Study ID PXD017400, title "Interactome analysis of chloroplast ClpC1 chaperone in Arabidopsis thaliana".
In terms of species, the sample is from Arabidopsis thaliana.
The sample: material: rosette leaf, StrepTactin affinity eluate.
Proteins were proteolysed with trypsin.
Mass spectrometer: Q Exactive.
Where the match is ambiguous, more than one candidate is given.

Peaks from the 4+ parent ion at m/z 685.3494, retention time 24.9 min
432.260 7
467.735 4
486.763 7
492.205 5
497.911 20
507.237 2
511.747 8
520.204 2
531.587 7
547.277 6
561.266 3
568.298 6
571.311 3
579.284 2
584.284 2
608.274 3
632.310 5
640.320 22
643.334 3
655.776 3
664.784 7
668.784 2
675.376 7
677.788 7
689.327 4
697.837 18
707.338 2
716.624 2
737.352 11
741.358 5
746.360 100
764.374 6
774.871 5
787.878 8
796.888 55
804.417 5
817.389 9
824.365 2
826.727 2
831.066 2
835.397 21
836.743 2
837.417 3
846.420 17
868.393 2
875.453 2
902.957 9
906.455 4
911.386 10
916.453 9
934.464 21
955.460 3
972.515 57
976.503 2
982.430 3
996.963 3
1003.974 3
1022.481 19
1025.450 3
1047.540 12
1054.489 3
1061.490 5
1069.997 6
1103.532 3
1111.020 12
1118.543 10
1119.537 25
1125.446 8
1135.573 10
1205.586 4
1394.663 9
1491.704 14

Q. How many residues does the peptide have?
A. Residue count: 26.

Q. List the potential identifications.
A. VAGQSYTGAVLVTPDGSYPAEKDKER [firm]

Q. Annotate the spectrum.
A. y3 432.260, y8++ 486.763, y13+++ 497.911, int PDGSY 520.204, y14+++ 531.587, y4 547.277, y9++ 568.298, y11++ 640.320, y5 675.376, b7-H2O 689.327, y12++ 697.837, b7 707.338, y13-H2O++ 737.352, y13++ 746.360, y14-H2O++ 787.878, y14++ 796.888, y6 804.417, b9-H2O 817.389, b9 835.397, y15-H2O++ 837.417, y15++ 846.420, y7 875.453, y16++ 902.957, b10-H2O 916.453, b10 934.464, y8 972.515, b11 1047.540, y9-NH3 1118.543, y9 1135.573, y10-NH3 1205.586, y12 1394.663, y13 1491.704